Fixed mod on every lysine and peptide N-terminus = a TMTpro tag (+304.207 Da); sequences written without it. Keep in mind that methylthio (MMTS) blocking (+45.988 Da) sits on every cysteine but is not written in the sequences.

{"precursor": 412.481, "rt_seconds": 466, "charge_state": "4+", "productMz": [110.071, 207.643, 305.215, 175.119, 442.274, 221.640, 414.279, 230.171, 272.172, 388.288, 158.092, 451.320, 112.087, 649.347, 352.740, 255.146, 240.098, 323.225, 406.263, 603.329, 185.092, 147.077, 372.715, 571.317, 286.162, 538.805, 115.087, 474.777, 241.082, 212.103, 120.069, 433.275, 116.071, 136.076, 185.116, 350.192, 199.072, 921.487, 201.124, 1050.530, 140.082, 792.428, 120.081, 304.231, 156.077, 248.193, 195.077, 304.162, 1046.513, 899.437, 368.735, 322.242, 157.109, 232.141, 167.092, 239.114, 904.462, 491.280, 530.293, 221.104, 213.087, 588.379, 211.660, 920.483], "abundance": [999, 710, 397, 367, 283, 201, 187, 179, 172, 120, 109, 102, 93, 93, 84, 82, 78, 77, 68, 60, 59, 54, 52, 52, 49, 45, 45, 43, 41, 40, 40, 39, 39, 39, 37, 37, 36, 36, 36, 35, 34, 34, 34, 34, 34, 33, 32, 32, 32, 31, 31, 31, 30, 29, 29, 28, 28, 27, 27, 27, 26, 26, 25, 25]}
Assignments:
175.12,y1 +R
272.17,y2 +P
352.74,y3²⁺ +K
474.78,y5²⁺ +ED
538.81,y6²⁺ +Q
603.33,y7²⁺ +E
442.27,b1 +H
221.64,b1²⁺
571.32,b2 +E
286.16,b2²⁺
350.19,b3²⁺ +Q
157.11,y1-H2O
158.09,y1-NH3
255.15,y2-NH3
530.29,y6-NH3²⁺
414.28,a1
110.07,immonium H
112.09,immonium R-NH3
305.22,whole tag
Best hit: HEQEDKPR
Reliability: 0.99
Other candidates: none in contention
PTMs: only the fixed ones
Formula: C58[13C]14H117N17[15N]4O22
Calculated monoisotopic mass: 1645.9033 Da
Matched intensity: 55%
Bonds covered: 6 of 7
Species: Homo sapiens
Precursor neutral mass: 1645.895 Da

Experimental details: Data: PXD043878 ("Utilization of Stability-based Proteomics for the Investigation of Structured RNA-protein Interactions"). The sample analysed here came from Homo sapiens. Sample conditions: strain: LNCaP; material: nuclear lysate. The peptides result from digestion with trypsin. The spectra come from Orbitrap Exploris 480, and fragmentation was by HCD.